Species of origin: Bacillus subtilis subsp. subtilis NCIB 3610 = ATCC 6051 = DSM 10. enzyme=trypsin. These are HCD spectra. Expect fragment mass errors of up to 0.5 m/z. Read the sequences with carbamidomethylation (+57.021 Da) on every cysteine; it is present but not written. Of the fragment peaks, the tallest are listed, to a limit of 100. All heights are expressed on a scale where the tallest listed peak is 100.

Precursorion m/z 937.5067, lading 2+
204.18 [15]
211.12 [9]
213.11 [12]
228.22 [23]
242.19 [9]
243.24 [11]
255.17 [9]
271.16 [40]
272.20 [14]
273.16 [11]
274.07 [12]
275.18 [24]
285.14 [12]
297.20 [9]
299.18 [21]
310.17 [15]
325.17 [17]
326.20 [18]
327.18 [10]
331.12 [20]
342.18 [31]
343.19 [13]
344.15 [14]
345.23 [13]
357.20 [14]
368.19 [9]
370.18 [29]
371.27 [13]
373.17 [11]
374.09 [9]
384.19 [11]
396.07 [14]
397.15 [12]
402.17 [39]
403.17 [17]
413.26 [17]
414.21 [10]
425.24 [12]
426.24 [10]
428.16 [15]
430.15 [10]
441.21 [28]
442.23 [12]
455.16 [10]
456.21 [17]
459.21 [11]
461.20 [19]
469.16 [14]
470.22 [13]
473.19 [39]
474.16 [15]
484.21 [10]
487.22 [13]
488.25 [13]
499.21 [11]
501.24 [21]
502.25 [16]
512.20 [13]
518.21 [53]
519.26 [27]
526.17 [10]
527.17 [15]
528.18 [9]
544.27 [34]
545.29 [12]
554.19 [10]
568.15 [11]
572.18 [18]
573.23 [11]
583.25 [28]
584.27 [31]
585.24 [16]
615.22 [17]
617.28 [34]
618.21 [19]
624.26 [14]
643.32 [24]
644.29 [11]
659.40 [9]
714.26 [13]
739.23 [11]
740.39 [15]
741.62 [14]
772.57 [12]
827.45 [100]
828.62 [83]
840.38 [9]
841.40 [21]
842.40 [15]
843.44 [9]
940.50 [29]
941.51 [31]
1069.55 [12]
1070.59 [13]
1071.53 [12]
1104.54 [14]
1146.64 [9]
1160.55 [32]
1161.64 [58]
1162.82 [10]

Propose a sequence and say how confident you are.
VAAGAMAAAGYIPIVGWAGK 99%

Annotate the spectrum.
204.18: y2, 242.19: b3, 271.16: a4, 275.18: y3, 299.18: b4, 342.18: a5, 370.18: b5, 461.20: y4, 473.19: a6, 501.24: b6, 518.21: y5, 544.27: a7, 554.19: b7-H2O, 572.18: b7, 617.28: y6, 643.32: b8, 644.29: b8 M+1, 714.26: b9, 827.45: y8, 940.50: y9, 1160.55: y11

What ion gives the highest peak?
The peak at m/z 827.45 belongs to y8, i.e. the last 8 residues (PIVGWAGK), charge 1+.

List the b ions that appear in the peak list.
b3, b4, b5, b6, b7, b8 and b9.